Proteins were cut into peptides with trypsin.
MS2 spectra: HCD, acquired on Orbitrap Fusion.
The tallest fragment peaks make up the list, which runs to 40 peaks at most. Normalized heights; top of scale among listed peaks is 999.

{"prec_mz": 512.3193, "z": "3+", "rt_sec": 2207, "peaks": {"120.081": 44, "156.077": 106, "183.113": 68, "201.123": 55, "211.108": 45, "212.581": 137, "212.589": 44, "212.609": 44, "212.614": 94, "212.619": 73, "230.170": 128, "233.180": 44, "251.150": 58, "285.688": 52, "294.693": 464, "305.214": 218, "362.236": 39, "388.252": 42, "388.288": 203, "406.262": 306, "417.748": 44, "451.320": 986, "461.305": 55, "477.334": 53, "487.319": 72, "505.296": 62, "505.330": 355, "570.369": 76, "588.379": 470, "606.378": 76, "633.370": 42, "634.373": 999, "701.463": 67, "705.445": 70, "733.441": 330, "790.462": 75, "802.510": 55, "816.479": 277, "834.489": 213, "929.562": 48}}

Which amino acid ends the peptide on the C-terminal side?
K = lysine.

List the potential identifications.
(+304.21)-TVEVTLHK(+304.21)
Reliability: 99%

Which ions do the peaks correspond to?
[(634.373, "b3"), (451.320, "y1"), (588.379, "y2"), (294.693, "y2²⁺"), (505.330, "b2"), (733.441, "b4"), (406.262, "b1"), (816.479, "b5-H2O"), (305.214, "tag ion"), (834.489, "b5"), (570.369, "y2-H2O"), (606.378, "a3"), (487.319, "b2-H2O"), (705.445, "a4"), (183.113, "int VT-H2O"), (701.463, "y3"), (251.150, "int LH"), (201.123, "int VT"), (802.510, "y4"), (477.334, "a2"), (929.562, "b6-H2O")]

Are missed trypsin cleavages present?
None.

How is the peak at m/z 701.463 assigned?
You are looking at y3 at m/z 701.463, which corresponds to the last 3 residues (LHK), charge 1+.

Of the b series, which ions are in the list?
b1, b2, b3, b4 and b5.